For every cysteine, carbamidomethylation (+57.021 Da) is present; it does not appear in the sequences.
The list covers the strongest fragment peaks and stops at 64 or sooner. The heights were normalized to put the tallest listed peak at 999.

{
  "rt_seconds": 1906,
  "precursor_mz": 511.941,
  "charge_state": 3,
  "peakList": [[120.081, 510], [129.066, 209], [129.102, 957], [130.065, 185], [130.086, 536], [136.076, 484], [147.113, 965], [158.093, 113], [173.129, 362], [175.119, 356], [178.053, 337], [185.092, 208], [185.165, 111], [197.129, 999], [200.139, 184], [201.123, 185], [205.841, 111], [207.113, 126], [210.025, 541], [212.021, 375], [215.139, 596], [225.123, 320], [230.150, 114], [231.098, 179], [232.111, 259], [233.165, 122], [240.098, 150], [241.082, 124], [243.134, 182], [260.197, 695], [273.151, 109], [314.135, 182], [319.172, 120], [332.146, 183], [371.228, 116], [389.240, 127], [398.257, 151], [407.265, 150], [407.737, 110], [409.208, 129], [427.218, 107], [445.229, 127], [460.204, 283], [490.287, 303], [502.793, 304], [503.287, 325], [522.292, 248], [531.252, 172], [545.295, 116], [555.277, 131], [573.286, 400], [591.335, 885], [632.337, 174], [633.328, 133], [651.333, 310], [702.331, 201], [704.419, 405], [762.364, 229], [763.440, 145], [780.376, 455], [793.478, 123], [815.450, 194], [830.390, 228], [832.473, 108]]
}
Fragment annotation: 129.102 (y1-H2O+) | 130.086 (y1-NH3+) | 147.113 (y1+) | 230.150 (b2+) | 260.197 (y2+) | 314.135 (int. TTE-H2O) | 332.146 (int. TTE) | 371.228 (y3-H2O+) | 389.240 (y3+) | 407.737 (y7-H2O++) | 445.229 (int. LTTE) | 460.204 (b4+) | 490.287 (y4+) | 545.295 (a5+) | 555.277 (b5-H2O+) | 573.286 (b5+) | 591.335 (y5+) | 702.331 (b6+) | 704.419 (y6+) | 815.450 (y7-NH3+) | 830.390 (b7+) | 832.473 (y7+)
Best hit: TKDDLEQLTTEIK
Posterior probability: 99%
Competing matches: none
Modified residues: none; Molecular formula: C65H112N16O26; Monoisotopic mass: 1532.7934 Da; Protein match: Syntaxin-3 (STX3, Q13277); Protein's organism: Homo sapiens; Measured neutral mass: 1532.801 Da; Stretches of unproven order: T1-K2

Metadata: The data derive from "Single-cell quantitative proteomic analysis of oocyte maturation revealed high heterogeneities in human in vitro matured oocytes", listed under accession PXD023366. The sample derives from Homo sapiens. Conditions of this sample: material: oocyte (single cell); time: metaphase II; treatment: in vitro maturation. Digestion protease: trypsin. Peptides were fragmented with HCD and the spectra were recorded on Q Exactive HF.